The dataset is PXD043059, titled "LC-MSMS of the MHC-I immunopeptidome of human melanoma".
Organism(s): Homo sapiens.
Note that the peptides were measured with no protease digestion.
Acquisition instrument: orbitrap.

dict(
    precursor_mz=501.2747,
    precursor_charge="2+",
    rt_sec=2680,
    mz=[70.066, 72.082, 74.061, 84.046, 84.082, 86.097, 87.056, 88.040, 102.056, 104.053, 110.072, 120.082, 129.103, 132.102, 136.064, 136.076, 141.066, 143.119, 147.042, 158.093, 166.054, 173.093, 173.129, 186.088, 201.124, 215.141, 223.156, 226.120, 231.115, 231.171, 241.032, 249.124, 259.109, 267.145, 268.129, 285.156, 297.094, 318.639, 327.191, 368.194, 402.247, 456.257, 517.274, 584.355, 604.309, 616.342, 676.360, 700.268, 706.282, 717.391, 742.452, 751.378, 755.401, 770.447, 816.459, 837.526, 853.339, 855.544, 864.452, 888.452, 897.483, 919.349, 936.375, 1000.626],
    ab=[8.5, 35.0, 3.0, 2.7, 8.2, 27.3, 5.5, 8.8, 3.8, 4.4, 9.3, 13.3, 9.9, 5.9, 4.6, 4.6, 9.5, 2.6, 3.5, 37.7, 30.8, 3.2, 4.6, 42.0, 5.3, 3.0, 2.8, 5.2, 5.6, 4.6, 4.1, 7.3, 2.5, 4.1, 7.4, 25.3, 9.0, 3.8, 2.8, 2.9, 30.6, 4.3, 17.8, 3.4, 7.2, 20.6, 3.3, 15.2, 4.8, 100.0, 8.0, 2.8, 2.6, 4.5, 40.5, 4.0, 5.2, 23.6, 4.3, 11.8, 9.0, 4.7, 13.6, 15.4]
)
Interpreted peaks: y6 = 717.391, b2 = 186.088, y7 = 816.459, a2 = 158.093, V immonium = 72.082, y3 = 402.247, L/I immonium = 86.097, b3 = 285.156, y5 = 616.342, y4 = 517.274, D immonium = 88.040, b3-NH3 = 268.129, y1 = 132.102, a1 = 87.056, internal VT = 201.124, internal VT-CO = 173.129, b3-H2O = 267.145, T immonium = 74.061, b4-H2O = 368.194
Possible sequences:
1) NAVTVDNRL	0.99
Modifications: none | Formula: C41H72N14O15 | Mass error: +4.7 ppm | Intensity explained: 57% | Cleavages seen: 6 of 8 | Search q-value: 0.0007 | Species: Homo sapiens | Observed mass: 1000.535 Da